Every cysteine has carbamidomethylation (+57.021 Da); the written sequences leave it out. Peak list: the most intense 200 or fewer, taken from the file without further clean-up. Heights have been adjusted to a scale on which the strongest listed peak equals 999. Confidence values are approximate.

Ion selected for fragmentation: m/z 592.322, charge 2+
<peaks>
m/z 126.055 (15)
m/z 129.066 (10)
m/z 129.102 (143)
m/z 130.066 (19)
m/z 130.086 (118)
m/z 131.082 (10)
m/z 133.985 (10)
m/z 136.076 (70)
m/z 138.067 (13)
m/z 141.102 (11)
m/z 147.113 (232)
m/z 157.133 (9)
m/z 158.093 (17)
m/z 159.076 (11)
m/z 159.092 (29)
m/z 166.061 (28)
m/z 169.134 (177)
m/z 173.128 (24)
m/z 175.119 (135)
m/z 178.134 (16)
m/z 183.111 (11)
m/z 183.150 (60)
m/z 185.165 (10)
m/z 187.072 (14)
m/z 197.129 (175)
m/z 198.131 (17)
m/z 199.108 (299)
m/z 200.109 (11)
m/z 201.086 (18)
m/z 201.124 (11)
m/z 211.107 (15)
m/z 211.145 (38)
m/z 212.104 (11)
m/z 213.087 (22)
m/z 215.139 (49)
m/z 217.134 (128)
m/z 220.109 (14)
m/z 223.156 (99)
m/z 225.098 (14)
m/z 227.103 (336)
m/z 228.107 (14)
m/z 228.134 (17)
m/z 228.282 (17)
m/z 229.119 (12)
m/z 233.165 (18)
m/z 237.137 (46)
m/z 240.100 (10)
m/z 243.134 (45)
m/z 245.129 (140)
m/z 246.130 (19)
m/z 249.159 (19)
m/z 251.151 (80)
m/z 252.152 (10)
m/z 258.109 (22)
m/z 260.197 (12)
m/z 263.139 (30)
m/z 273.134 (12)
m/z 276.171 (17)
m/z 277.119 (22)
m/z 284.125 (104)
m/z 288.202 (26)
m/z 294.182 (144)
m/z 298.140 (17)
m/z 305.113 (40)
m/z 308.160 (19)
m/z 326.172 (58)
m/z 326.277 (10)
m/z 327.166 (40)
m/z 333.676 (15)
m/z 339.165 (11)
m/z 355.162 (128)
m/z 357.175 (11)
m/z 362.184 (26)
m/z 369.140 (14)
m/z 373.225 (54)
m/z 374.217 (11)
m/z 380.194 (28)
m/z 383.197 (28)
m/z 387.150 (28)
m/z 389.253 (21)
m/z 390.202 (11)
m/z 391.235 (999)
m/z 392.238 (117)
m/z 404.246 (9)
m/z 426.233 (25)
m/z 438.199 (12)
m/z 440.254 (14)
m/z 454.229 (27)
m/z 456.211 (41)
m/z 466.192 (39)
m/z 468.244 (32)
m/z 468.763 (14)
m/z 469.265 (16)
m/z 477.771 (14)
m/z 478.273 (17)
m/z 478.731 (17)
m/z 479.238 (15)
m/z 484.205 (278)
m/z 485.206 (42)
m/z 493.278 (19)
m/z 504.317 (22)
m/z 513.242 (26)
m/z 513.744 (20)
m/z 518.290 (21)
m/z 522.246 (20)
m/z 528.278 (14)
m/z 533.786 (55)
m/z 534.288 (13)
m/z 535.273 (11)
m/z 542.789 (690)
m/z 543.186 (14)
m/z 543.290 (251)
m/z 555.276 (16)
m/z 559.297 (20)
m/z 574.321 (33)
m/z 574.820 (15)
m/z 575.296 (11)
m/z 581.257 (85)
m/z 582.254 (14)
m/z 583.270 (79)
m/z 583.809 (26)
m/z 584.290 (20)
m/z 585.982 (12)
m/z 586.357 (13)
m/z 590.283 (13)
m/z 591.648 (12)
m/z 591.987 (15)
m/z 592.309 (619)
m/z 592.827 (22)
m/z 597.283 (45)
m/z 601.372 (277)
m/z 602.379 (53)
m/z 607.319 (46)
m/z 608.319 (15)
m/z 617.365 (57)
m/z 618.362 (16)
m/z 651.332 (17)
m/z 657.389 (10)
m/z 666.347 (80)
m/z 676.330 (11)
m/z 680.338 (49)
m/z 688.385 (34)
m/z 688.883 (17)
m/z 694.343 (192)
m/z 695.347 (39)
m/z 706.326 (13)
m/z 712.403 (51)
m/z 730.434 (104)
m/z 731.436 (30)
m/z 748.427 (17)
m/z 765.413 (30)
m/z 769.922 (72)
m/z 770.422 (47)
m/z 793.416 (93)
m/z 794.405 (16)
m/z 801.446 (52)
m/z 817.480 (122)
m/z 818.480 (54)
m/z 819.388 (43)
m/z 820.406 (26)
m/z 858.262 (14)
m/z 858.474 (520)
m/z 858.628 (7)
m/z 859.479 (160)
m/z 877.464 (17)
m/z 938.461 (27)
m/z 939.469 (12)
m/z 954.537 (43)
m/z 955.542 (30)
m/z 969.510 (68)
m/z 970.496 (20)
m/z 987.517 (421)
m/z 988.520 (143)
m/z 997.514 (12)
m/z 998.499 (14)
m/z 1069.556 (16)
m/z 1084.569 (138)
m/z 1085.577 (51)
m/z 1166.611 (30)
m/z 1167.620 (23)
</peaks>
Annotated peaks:
ion	m/z
y1+ +K	147.113
y2+ +F	294.182
y3+ +P	391.235
y4+ +I	504.317
y5+ +P	601.372
y7+ +AE	801.446
y8+ +G	858.474
y9+ +E	987.517
y10+ +P	1084.569
y10++	542.789
b2+ +VP	197.129
b3+ +E	326.172
b4+ +G	383.197
b5+ +A	454.229
b6+ +E	583.270
b8+ +PI	793.416
y1-H2O+	129.102
y1-NH3+	130.086
y2-H2O+	276.171
y3-H2O+	373.225
y6-H2O+	712.403
y9-H2O+	969.510
y9-NH3+	970.496
y10-H2O++	533.786
b3-H2O+	308.160
a2+	169.134
a5+	426.233
a6+	555.276
a8+	765.413
p-NH3++	583.809
internal-GA	129.066
internal-EG-CO	159.076
internal-PI-CO	183.150
internal-EG	187.072
internal-PE-CO	199.108
internal-AE	201.086
internal-PI	211.145
internal-PF-CO	217.134
internal-PE	227.103
internal-EGA-H2O	240.100
internal-PF	245.129
internal-EGA	258.109
internal-PEG	284.125
internal-AEP	298.140
internal-PEGA	355.162
internal-EGAE	387.150
internal-PEGAE	484.205
internal-PEGAEP	581.257
b2+ isotope	198.131
internal-PE-CO isotope	200.109
internal-PE isotope	228.107
internal-PF isotope	246.130
y3+ isotope	392.238
internal-PEGAE isotope	485.206
y10-H2O++ isotope	534.288
y10++ isotope	543.290
y5+ isotope	602.379
y8+ isotope	859.479
y9+ isotope	988.520
y10+ isotope	1085.577
Best candidate: VPEGAEPIPFK, 0.99
Theoretical neutral mass: 1182.6285 Da
Share of listed intensity explained: 66%
Bond coverage: 10 of 10
Taxon: Bombyx mori
Measured neutral mass: 1182.629 Da
Another precursor seems to contribute: HLEINPDHSIVETLR, charge 3, m/z 591.65; its peaks: y1+ 175.119, b2+ 251.151, y2+ 288.202, b3+ 380.194, y3+ 389.253, b4+ 493.278, y4+ 518.290, b5+ 607.319, y5+ 617.365, y7+ 817.480, y8+ 954.537, y10+ 1166.611

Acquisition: Sample organism: Bombyx mori. Conditions of this sample: material: whole animal; time: pupa, day 3 post-pupation; stage: pupa. For digestion, trypsin was used. MS2 spectra: HCD, acquired on Orbitrap Exploris 480.